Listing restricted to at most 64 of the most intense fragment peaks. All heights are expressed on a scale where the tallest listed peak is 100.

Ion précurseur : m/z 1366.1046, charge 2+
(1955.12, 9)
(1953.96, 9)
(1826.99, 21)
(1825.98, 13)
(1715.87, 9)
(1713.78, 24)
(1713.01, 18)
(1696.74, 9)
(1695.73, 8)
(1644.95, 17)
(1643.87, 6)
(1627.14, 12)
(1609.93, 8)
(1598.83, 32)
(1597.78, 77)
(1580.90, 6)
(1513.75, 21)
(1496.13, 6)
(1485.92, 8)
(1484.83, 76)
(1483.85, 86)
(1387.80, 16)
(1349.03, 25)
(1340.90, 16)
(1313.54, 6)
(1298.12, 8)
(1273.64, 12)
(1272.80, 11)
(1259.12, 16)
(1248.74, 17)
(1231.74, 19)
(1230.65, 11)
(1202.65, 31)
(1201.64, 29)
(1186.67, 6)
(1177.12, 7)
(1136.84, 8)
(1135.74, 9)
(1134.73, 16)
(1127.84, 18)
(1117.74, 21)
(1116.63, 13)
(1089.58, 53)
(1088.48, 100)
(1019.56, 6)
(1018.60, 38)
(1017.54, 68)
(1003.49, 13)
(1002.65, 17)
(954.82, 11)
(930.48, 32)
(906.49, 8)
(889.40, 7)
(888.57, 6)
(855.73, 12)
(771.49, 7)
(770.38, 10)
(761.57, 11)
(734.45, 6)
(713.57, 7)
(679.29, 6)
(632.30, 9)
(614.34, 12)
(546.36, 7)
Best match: QSLMGGGFQIDNPNAIASC(+57.02)GC(+57.02)GSSFR [firm]
Molecular formula: C112H175N35O39S3
Calculated mass: 2730.1949 Da
Share of listed intensity explained: 75%
Order taken from the database: Q1-F8, P13-N14, C21-R26
Marked peaks:
- y6, 713.57
- y7 +G, 770.38
- y8 +C(+57.02), 930.48
- y9 +S, 1017.54
- y10 +A, 1088.48
- y11 +I, 1201.64
- y12 +A, 1272.80
- y14 +PN, 1483.85
- y15 +N, 1597.78
- y16 +D, 1713.01
- y17 +I, 1825.98
- y18 +Q, 1953.96
- b9, 906.49
- b11 +ID, 1134.73
- b12 +N, 1248.74
- b16, 1643.87
- y15-NH3, 1580.90
- y16-NH3, 1695.73
- y22-H2O^2+, 1127.84
- b7-NH3, 614.34
- b8-NH3, 761.57
- b9-H2O, 888.57
- b9-NH3, 889.40
- b10-NH3, 1002.65
- b11-H2O, 1116.63
- b11-NH3, 1117.74
- b12-H2O, 1230.65
- b12-NH3, 1231.74
- b15-NH3, 1513.75
- a6, 546.36
- b10-NH3 13C, 1003.49
- y9 13C, 1018.60
- y10 13C, 1089.58
- b11 13C, 1135.74
- y14 13C, 1484.83
- y15 13C, 1598.83
- y16-NH3 13C, 1696.74
- y18 13C, 1955.12

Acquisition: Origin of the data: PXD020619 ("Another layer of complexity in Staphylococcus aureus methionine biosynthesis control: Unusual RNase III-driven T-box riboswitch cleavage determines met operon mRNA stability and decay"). Biological source: Staphylococcus aureus subsp. aureus str. Newman. Conditions of this sample: strain: Newman; material: cells; medium: chemically defined medium without methionine; treatment: methionine addition after methionine deprivation; dose: 10 mM methionine. Digestion: trypsin. Fragment m/z values are accurate only to about 0.5.